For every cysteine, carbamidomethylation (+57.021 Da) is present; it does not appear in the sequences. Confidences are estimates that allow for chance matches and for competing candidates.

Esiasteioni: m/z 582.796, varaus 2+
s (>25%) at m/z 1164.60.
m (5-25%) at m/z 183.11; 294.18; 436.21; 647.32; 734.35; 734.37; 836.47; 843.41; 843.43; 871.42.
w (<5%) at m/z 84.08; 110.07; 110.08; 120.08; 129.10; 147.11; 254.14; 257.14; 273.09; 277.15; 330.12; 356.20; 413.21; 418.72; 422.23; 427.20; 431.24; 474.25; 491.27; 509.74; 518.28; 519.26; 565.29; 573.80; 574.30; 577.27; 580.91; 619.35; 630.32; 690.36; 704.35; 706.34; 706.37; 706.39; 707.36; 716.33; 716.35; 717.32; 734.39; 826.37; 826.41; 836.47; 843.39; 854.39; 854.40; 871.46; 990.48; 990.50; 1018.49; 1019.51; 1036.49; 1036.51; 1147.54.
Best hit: RAQYQSHFK
Estimated confidence: secure, 99%
Calculated mass: 1163.5836 Da
Bond coverage: 6 of 8
Measured neutral mass: 1163.577 Da
Assigned peaks:
110.07: immonium H
129.10: y1-H2O
277.15: y2-NH3
294.18: y2
356.20: b3
427.20: b7-H2O²⁺
431.24: y3
436.21: b7²⁺
491.27: a4
509.74: b8²⁺
519.26: b4
573.80: precursor-H2O²⁺
574.30: precursor-NH3²⁺
647.32: b5
716.35: b6-H2O
734.37: b6
854.39: b7-NH3
871.42: b7
990.48: y8-H2O
1018.49: b8
1164.60: precursor

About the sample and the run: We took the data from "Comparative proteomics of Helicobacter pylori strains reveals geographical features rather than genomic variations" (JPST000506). Experimental condition: organism: Helicobacter pylori. Digestion: trypsin.